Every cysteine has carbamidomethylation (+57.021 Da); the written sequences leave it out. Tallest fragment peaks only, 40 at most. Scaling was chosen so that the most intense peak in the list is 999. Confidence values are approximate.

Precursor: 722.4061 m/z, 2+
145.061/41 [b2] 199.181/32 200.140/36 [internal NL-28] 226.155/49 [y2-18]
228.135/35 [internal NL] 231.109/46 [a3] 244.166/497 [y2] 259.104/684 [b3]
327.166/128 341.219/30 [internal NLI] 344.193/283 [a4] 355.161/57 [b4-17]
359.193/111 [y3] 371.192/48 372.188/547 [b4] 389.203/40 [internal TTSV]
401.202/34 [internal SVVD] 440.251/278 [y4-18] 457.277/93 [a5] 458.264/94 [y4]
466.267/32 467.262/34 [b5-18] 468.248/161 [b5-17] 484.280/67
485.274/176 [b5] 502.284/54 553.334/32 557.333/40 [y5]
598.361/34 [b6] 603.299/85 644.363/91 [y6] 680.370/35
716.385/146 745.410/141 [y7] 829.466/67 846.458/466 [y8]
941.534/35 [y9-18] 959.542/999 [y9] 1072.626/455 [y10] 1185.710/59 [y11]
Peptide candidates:
1. SGNLIITTSVVDPK (0.99)
Calculated monoisotopic mass: 1442.7981 Da | Precursor mass error: -0.3 ppm | Bond coverage: 11 of 13 | Protein match: Protein 4.1 homolog isoform X1 (LOC113494423, A0A7E5VJS5) | Taxon: Trichoplusia ni | Observed mass: 1442.798 Da | Residues the ladder does not order: S1-G2, P13-K14

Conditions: The study's record names Spodoptera frugiperda and Trichoplusia ni. Experimental condition: strain: High Five; material: cells; extract: tryptic peptides, high pH reversed-phase prefractionated; method: MaxQuant Andromeda peak list, HCD FTMS. The proteins were cleaved with trypsin. Where isotope peaks gave a fragment's charge, it was converted to its singly charged m/z.